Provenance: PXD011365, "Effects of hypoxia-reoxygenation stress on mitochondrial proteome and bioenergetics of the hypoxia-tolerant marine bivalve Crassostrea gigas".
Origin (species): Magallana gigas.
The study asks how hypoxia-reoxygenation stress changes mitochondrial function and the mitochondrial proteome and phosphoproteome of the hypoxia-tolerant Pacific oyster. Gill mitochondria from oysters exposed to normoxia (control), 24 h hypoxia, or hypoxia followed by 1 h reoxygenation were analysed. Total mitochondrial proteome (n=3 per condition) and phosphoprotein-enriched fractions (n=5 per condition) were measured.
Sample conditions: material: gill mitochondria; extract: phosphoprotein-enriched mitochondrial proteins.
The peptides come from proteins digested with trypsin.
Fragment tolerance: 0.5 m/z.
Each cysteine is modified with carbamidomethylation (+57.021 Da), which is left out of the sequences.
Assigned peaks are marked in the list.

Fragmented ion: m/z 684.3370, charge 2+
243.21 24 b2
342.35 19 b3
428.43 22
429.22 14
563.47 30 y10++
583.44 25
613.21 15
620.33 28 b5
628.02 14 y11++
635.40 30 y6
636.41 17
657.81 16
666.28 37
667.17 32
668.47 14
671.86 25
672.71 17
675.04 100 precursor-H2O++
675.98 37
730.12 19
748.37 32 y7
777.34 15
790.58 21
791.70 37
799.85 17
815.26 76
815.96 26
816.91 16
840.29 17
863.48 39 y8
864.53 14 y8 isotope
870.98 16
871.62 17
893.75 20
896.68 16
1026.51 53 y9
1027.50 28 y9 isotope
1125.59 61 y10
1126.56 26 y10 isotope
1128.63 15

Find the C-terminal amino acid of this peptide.
Lysine, K.

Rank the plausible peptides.
IEVYDLDNATSK [99%]

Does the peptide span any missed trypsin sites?
None were missed.

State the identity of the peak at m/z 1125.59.
Peak at m/z 1125.59, assigned y10: the last 10 residues (VYDLDNATSK), charge 1+.

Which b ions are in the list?
b2, b3 and b5.